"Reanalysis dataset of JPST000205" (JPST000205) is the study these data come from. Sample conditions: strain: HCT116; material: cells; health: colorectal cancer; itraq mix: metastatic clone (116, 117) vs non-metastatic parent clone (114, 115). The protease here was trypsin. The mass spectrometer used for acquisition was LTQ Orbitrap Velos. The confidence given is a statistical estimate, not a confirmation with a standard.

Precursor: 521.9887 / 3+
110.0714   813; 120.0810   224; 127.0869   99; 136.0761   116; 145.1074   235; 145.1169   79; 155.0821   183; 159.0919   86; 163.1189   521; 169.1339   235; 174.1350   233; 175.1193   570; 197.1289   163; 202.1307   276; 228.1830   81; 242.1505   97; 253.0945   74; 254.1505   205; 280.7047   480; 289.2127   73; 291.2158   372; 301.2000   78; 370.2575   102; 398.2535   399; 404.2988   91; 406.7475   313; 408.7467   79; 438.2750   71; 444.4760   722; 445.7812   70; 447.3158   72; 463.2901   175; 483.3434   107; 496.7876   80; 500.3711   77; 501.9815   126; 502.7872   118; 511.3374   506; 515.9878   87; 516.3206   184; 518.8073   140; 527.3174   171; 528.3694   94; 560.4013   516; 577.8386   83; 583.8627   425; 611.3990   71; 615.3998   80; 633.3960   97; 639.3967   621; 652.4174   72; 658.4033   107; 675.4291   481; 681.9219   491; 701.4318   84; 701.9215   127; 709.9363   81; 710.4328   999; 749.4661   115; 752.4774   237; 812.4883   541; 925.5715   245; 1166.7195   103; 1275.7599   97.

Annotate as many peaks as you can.
y1 +R = 175.1193 | y2 +K(+144.10) = 447.3158 | y3 +L = 560.4013 | y3^2+ = 280.7047 | y4 +D = 675.4291 | y5 +H = 812.4883 | y5^2+ = 406.7475 | y6 +L = 925.5715 | y6^2+ = 463.2901 | y7^2+ +Q = 527.3174 | y8 +L = 1166.7195 | y8^2+ = 583.8627 | y9^2+ +V = 633.3960 | y10^2+ +P = 681.9219 | b1 +(+144.10)-G = 202.1307 | b3 +PV = 398.2535 | b4 +L = 511.3374 | b5 +Q = 639.3967 | b6 +L = 752.4774 | b8^2+ +HD = 502.7872 | y4-17 = 658.4033 | y7-17^2+ = 518.8073 | a1 = 174.1350 | a3 = 370.2575 | a4 = 483.3434 | a5 = 611.3990 | precursor-18^3+ = 515.9878 | precursor-17^3+ = 516.3206 | int. PV-28 = 169.1339 | int. PV = 197.1289 | int. LQ = 242.1505 | int. HD = 253.0945 | int. PVLQ = 438.2750 | Imm-H = 110.0714

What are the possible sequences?
(+144.10)-GPVLQLHDLK(+144.10)R
Match confidence: 0.99

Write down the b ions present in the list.
b1, b3, b4, b5, b6 and b8.

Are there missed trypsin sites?
After K10; 1 in total.